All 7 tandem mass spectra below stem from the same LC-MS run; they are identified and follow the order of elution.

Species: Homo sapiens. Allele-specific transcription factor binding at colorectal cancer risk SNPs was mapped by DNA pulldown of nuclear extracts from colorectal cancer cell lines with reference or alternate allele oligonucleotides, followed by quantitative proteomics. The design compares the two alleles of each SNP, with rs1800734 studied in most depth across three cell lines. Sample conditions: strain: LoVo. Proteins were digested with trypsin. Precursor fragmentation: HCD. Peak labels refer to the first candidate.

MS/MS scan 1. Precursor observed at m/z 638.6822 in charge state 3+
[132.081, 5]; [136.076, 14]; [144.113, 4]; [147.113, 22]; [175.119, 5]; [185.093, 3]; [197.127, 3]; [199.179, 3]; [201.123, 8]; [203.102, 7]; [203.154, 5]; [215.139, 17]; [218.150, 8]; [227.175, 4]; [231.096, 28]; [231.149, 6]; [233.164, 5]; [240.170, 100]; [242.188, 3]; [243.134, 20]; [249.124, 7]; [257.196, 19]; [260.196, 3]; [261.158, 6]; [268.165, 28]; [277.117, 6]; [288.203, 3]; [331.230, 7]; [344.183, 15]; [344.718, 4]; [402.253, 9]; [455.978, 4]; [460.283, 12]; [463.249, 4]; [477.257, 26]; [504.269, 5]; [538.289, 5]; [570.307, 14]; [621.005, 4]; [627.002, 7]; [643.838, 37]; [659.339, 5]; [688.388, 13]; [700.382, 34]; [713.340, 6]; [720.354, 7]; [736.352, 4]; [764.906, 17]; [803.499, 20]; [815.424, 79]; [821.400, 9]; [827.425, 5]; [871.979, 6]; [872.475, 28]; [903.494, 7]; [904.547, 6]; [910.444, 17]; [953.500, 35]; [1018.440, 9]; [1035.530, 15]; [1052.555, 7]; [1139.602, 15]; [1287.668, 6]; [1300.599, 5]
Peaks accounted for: 147.113 [y1+ +K], 218.150 [y2+ +A], 331.230 [y3+ +L], 460.283 [y4+ +E], 688.388 [y6+ +ID], 953.500 [y8+ +HQ], 477.257 [y8++], 1052.555 [y9+ +V], 1139.602 [y10+ +S], 570.307 [y10++], 643.838 [y11++ +F], 700.382 [y12++ +L], 764.906 [y13++ +E], 815.424 [y14++ +T], 871.979 [y15++ +L], 201.123 [y2-NH3+], 1035.530 [y9-NH3+], 268.165 [b2-NH3+], 144.113 [a1+], 257.196 [a2+], 197.127 [int LT-H2O], 203.102 [int TE-CO], 215.139 [int LT], 231.096 [int TE], 233.164 [int LF-CO], 243.134 [int EL], 261.158 [int LF], 344.183 [int LTE]
Likeliest peptide: [Carbamyl]-KLTELFSVHQIDELAK [99%]
Matched intensity: 60%
Organism: Homo sapiens
Observed mass: 1913.025 Da

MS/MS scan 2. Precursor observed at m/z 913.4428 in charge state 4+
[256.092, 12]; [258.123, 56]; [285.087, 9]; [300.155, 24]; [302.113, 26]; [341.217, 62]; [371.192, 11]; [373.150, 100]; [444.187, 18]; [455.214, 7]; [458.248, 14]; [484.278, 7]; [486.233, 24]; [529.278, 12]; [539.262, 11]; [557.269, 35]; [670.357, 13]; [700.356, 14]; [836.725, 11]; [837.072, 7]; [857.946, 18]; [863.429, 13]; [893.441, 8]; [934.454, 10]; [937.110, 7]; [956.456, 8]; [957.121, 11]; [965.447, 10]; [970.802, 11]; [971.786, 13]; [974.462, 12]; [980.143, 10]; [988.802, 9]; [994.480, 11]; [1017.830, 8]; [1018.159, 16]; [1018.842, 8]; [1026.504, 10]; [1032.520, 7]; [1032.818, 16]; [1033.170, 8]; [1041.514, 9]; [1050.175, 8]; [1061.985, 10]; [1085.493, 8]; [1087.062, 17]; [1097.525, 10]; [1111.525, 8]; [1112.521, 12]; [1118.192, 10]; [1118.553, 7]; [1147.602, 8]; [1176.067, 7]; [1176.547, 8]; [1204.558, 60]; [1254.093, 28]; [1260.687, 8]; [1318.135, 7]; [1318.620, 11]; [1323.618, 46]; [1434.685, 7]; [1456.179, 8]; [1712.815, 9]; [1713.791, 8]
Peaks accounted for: 341.217 [y3+ +PPK], 700.356 [y8+], 863.429 [y9+ +Y], 934.454 [y10+ +A], 1097.525 [y11+ +Y], 1323.618 [y13+ +PE], 1712.815 [y16+ +TC[Carbamidomethyl]K], 1061.985 [y19++ +C[Carbamidomethyl]HI], 1111.525 [y20++ +V], 1204.558 [y22++ +GE], 1254.093 [y23++ +V], 893.441 [y24+++ +K[Carbamyl]], 937.110 [y25+++ +M], 970.802 [y26+++ +T], 994.480 [y27+++ +A], 258.123 [b2+ +AW], 373.150 [b3+ +D], 486.233 [b4+ +I], 557.269 [b5+ +A], 670.357 [b6+ +I], 1434.685 [y14-NH3+], 539.262 [b5-H2O+], 529.278 [a5+], 300.155 [int DIA], 302.113 [int WD]
Likeliest peptide: AWDIAIATMK[Carbamyl]VGEVC[Carbamidomethyl]HITC[Carbamidomethyl]KPEYAYGSAGSPPK [99%]
Matched intensity: 61%
Organism: Homo sapiens
Observed mass: 3649.742 Da

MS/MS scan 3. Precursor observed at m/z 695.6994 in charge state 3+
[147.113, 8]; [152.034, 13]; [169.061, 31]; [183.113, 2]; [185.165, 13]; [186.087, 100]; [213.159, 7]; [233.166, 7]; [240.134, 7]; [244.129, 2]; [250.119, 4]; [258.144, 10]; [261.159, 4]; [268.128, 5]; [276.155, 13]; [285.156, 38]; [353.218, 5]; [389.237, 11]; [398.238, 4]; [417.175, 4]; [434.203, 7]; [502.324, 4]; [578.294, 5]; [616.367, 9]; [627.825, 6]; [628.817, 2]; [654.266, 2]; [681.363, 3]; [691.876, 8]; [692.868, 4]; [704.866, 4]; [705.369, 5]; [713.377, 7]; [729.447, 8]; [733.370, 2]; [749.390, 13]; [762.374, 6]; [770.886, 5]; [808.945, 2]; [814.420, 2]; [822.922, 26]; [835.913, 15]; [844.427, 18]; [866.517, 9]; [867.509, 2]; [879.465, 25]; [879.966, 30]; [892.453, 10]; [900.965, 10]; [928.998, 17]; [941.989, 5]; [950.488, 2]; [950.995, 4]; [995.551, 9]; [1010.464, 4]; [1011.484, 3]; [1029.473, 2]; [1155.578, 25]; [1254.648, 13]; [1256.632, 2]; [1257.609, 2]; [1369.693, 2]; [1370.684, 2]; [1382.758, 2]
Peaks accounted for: 147.113 [y1+ +K], 276.155 [y2+ +E], 389.237 [y3+ +L], 502.324 [y4+ +L], 616.367 [y5+ +N], 729.447 [y6+ +L], 866.517 [y7+ +H], 995.551 [y8+ +E], 1155.578 [y9+ +C[Carbamidomethyl]], 578.294 [y9++], 1254.648 [y10+ +V], 627.825 [y10++], 713.377 [y11++ +K[Carbamyl]], 770.886 [y12++ +D], 844.427 [y13++ +F], 900.965 [y14++ +L], 950.488 [y15++ +V], 186.087 [b2+ +GQ], 285.156 [b3+ +V], 398.238 [b4+ +L], 258.144 [y2-H2O+], 704.866 [y11-NH3++], 762.374 [y12-NH3++], 835.913 [y13-NH3++], 892.453 [y14-NH3++], 941.989 [y15-NH3++], 169.061 [b2-NH3+], 268.128 [b3-NH3+], 814.420 [b7-NH3+], 185.165 [int VL-CO], 213.159 [int VL], 233.166 [int LF-CO], 261.159 [int LF], 434.203 [int FDK[Carbamyl]], 705.369 [y11-NH3++ isotope], 950.995 [y15++ isotope]
Likeliest peptide: GQVLFDK[Carbamyl]VC[Carbamidomethyl]EHLNLLEK [99%]
Matched intensity: 70%
Observed mass: 2084.076 Da

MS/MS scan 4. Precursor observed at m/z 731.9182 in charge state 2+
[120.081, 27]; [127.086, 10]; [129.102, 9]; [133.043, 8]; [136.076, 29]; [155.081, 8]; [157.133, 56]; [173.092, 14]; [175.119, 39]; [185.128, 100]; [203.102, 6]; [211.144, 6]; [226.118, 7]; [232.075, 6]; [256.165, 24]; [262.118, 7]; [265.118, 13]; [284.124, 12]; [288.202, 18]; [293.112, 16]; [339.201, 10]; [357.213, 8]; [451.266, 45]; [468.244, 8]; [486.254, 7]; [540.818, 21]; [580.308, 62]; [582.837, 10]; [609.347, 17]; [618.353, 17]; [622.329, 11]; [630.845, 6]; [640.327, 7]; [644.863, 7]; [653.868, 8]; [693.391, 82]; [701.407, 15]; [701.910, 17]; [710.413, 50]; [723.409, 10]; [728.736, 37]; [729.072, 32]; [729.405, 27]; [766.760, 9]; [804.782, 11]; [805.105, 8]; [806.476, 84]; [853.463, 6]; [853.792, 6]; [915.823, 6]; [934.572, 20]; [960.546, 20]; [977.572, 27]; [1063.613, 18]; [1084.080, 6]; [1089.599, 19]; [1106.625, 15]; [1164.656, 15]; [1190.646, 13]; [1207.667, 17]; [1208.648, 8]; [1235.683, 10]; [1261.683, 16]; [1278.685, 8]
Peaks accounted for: 175.119 [y1+ +R], 288.202 [y2+ +L], 451.266 [y3+ +Y], 580.308 [y4+ +E], 693.391 [y5+ +L], 806.476 [y6+ +L], 977.572 [y7+ +K[Carbamyl]], 1106.625 [y8+ +E], 1207.667 [y9+ +T], 185.128 [b2+ +LA], 256.165 [b3+ +A], 357.213 [b4+ +T], 486.254 [b5+ +E], 644.863 [b11++], 960.546 [y7-NH3+], 1089.599 [y8-NH3+], 1190.646 [y9-NH3+], 1261.683 [y10-NH3+], 630.845 [y10-H2O++], 339.201 [b4-H2O+], 468.244 [b5-H2O+], 640.327 [b6-NH3+], 157.133 [a2+], 723.409 [prec-NH3++], 155.081 [int AT-H2O], 173.092 [int AT], 265.118 [int EY-CO], 293.112 [int EY], 136.076 [imm Y]
Likeliest peptide: LAATEK[Carbamyl]LLEYLR [98%]
Matched intensity: 61%
Organism: Homo sapiens
Observed mass: 1461.822 Da

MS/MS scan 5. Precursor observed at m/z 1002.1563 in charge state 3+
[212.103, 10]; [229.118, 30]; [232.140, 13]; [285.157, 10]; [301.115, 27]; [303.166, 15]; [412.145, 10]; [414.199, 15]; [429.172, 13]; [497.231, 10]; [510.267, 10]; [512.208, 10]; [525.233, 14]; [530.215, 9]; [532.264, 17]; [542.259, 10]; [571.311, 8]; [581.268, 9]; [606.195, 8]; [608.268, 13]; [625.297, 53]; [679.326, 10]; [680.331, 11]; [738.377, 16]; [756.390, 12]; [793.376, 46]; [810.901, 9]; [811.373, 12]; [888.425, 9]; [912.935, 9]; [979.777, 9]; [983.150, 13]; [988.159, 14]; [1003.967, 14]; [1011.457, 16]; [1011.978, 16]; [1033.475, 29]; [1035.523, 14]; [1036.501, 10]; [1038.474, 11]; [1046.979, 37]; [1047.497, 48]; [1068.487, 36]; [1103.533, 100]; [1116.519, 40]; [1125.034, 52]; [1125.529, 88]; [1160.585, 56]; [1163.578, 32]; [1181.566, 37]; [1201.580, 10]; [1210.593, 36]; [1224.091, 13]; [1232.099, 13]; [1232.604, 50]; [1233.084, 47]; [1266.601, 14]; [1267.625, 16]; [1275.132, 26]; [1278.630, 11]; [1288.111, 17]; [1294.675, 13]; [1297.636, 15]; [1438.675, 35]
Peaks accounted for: 232.140 [y2+ +GR], 532.264 [y4+ +WN], 679.326 [y5+ +F], 793.376 [y6+ +N], 1035.523 [y8+ +AK[Carbamyl]], 1163.578 [y9+ +Q], 1438.675 [y11+ +QF], 1068.487 [y17++], 1125.034 [y18++ +I], 1181.566 [y19++ +I], 1232.099 [y20++ +T], 229.118 [b2+ +ID], 414.199 [b4+ +GQ], 542.259 [b5+ +Q], 756.390 [b7+ +TI], 1116.519 [y18-NH3++], 525.233 [b5-NH3+], 625.297 [b6-H2O+], 738.377 [b7-H2O+], 912.935 [b16-NH3++], 1011.978 [b18-H2O++], 301.115 [int DGQ], 429.172 [int DGQQ], 1125.529 [y18++ isotope]
Likeliest peptide: IDGQQTIIAC[Carbamidomethyl]IESHQFQAK[Carbamyl]NFWNGR [99%]
Matched intensity: 45%
Organism: Homo sapiens
Observed mass: 3003.447 Da

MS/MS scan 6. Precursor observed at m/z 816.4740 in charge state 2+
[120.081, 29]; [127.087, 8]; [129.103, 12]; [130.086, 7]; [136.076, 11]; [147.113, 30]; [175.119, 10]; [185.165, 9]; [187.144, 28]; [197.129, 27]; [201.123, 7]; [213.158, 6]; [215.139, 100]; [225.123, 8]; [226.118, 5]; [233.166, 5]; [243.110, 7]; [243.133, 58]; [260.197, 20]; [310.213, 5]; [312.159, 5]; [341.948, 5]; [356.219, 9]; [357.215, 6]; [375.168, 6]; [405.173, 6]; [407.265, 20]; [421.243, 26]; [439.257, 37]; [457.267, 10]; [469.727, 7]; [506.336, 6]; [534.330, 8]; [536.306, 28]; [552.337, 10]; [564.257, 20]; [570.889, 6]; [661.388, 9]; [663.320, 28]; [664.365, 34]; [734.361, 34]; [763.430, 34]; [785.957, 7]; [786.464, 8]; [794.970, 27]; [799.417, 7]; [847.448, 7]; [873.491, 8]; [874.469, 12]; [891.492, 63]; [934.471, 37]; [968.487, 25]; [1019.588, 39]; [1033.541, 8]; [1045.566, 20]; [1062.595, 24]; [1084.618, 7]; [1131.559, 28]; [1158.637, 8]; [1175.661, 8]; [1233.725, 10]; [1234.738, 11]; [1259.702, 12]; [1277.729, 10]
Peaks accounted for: 147.113 [y1+ +K], 260.197 [y2+ +L], 407.265 [y3+ +F], 536.306 [y4+ +E], 664.365 [y5+ +Q], 763.430 [y6+ +V], 891.492 [y7+ +Q], 1062.595 [y8+ +K[Carbamyl]], 1175.661 [y9+ +L], 243.133 [b2+ +EI], 356.219 [b3+ +L], 457.267 [b4+ +T], 129.103 [y1-H2O+], 130.086 [y1-NH3+], 873.491 [y7-H2O+], 874.469 [y7-NH3+], 1045.566 [y8-NH3+], 1158.637 [y9-NH3+], 1259.702 [y10-NH3+], 225.123 [b2-H2O+], 439.257 [b4-H2O+], 552.337 [b5-H2O+], 215.139 [a2+], 405.173 [int QEF], 120.081 [imm F]
Likeliest peptide: EILTLK[Carbamyl]QVQEFLK [99%]
Matched intensity: 54%
Organism: Homo sapiens
Observed mass: 1630.933 Da

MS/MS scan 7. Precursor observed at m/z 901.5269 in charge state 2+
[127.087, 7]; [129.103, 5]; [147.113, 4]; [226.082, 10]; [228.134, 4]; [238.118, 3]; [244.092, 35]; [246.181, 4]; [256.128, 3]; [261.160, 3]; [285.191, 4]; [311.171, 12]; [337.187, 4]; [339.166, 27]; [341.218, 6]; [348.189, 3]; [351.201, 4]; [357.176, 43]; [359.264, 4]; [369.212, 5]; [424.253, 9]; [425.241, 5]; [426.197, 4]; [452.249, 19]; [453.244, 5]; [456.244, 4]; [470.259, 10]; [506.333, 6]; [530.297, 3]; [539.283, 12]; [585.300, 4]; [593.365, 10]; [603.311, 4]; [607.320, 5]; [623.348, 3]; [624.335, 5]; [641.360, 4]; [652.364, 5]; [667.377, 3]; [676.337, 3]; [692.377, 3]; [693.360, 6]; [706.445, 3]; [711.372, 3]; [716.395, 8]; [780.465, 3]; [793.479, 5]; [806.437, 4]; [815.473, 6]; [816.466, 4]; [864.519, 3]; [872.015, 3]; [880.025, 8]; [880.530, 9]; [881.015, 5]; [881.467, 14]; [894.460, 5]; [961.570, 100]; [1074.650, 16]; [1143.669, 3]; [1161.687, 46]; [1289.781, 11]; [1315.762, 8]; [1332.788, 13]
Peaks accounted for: 147.113 [y1+ +K], 246.181 [y2+ +V], 359.264 [y3+ +L], 506.333 [y4+ +F], 593.365 [y5+ +S], 706.445 [y6+ +L], 793.479 [y7+ +S], 864.519 [y8+ +A], 961.570 [y9+ +P], 1074.650 [y10+ +L], 1161.687 [y11+ +S], 1332.788 [y12+ +K[Carbamyl]], 244.092 [b2+ +EN], 357.176 [b3+ +L], 470.259 [b4+ +L], 641.360 [b5+ +K[Carbamyl]], 129.103 [y1-H2O+], 424.253 [y8-NH3++], 1143.669 [y11-H2O+], 1315.762 [y12-NH3+], 226.082 [b2-H2O+], 339.166 [b3-H2O+], 452.249 [b4-H2O+], 623.348 [b5-H2O+], 624.335 [b5-NH3+], 711.372 [b6-NH3+], 228.134 [int NL], 238.118 [int PAS-H2O], 256.128 [int PAS], 261.160 [int FL], 285.191 [int LK[Carbamyl]], 341.218 [int NLL], 348.189 [int LSF], 369.212 [int SLPA], 456.244 [int PASLS], 603.311 [int PASLSF]
Likeliest peptide: ENLLK[Carbamyl]SLPASLSFLVK [99%]
Matched intensity: 73%
Organism: Homo sapiens
Observed mass: 1801.039 Da